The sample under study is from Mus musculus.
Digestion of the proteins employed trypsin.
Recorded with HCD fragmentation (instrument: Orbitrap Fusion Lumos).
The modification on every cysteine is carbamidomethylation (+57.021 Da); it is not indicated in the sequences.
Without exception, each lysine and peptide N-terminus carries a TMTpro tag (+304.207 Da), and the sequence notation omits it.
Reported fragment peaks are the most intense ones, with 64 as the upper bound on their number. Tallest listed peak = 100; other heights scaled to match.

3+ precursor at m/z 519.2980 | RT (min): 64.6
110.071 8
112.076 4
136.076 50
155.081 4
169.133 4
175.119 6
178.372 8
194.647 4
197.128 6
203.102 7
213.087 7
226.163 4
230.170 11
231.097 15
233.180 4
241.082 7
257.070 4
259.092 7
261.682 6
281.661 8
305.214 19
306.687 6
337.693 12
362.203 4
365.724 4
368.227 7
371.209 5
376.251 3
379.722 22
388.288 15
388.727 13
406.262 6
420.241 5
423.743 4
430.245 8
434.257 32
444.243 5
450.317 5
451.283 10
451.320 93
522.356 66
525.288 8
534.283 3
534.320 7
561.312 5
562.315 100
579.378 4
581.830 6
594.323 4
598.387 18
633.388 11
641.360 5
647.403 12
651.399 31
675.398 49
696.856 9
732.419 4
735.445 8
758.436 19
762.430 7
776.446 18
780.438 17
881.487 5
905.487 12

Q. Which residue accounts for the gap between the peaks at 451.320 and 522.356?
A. The two peaks differ by 71.036; this matches alanine (A), residue mass 71.037.

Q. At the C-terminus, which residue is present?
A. K = lysine.

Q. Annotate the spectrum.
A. y1 = 451.32; y1++ = 226.16; y2 = 522.36; y2++ = 261.68; y3 = 651.40; y4 = 780.44; y5 = 881.49; b1 = 434.26; b2 = 562.32; b3 = 675.40; b4 = 776.45; b5 = 905.49; y3-H2O = 633.39; y4-H2O = 762.43; b4-H2O = 758.44; a1 = 406.26; a2 = 534.32; a3 = 647.40; int. TE-CO = 203.10; int. TE-H2O = 213.09; int. TE = 231.10; int. EE-H2O = 241.08; int. EE = 259.09; tag ion = 305.21

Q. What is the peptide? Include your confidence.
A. EQLTEEAK, 0.99

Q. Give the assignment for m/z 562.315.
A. m/z 562.315 is b2: the first 2 residues (EQ), charge 1+.

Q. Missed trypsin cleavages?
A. None.

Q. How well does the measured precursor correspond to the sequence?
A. The calculated m/z comes out at 519.2990, for an error of -1.8 ppm.